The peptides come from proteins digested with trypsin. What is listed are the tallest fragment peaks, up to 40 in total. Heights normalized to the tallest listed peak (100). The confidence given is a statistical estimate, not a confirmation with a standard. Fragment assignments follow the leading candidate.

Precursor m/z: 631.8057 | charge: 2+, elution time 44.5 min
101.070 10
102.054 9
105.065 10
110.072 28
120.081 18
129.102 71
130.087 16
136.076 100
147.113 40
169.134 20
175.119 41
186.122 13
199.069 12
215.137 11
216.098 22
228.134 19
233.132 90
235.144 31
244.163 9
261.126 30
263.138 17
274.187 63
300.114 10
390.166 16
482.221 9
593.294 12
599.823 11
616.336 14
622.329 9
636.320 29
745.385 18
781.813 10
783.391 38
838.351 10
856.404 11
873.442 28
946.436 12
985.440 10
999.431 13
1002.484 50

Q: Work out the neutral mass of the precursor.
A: Take the m/z, subtract 1.00728, multiply what remains by 2, and you get 1261.597 Da.

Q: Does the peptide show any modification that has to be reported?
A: Yes. To be listed: oxidation on M1.

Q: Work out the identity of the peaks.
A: 175.12 is y1 +R, 274.19 is y2 +V, 616.34 is y5 +NLD, 745.39 is y6 +E, 873.44 is y7 +Q, 1002.48 is y8 +E, 261.13 is b2 +M(ox)I, 390.17 is b3 +E, 233.13 is a2, 101.07 is Imm-Q, 102.05 is Imm-E

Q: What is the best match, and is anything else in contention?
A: M(ox)IEQENLDVR (prob. 99%)

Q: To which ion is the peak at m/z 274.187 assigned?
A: m/z 274.187 corresponds to y2, i.e. the last 2 residues (VR), charge 1+.